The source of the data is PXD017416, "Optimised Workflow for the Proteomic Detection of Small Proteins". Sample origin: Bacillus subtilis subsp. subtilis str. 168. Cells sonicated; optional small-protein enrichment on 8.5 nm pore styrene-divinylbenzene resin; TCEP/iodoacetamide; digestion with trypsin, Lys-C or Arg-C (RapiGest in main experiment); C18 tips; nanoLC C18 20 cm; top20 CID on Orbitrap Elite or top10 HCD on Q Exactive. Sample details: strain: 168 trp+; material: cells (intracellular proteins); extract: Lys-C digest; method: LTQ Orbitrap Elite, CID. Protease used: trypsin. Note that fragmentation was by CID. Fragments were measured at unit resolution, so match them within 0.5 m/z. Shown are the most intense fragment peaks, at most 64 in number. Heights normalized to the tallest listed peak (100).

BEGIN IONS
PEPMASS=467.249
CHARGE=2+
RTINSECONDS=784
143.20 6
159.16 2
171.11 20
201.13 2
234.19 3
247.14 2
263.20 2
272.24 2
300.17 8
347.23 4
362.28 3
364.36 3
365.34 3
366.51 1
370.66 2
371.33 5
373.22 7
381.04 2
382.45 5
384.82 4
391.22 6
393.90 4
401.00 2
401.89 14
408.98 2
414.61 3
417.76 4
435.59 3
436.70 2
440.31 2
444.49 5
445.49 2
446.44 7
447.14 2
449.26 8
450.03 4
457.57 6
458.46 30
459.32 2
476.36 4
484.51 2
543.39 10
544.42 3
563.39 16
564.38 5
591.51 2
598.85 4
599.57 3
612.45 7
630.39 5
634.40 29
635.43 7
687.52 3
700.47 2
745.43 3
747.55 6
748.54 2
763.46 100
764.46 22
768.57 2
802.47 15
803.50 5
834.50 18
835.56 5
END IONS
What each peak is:
- 143.20: a2
- 171.11: b2
- 234.19: y2
- 272.24: a3
- 300.17: b3
- 347.23: y3
- 371.33: b4
- 417.76: y8 2+
- 440.31: b5-H2O
- 458.46: precursor-H2O 2+
- 476.36: y4
- 563.39: y5
- 564.38: y5 isotope
- 634.40: y6
- 635.43: y6 isotope
- 745.43: y7-H2O
- 763.46: y7
- 764.46: y7 isotope
- 834.50: y8
- 835.56: y8 isotope
Putative IDs: {"VAEASELSK": "99%"}
Monoisotopic mass: 932.4815 Da
Share of listed intensity explained: 62%
Bond coverage: 7 of 8
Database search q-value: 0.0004
Protein match: DNA-binding protein HU 1 (hbs, P08821)
Protein positions: 10-18
Organism: Bacillus subtilis
Observed mass: 932.483 Da
Specificity: one end was not made by the enzyme
Residues the ladder does not order: S8-K9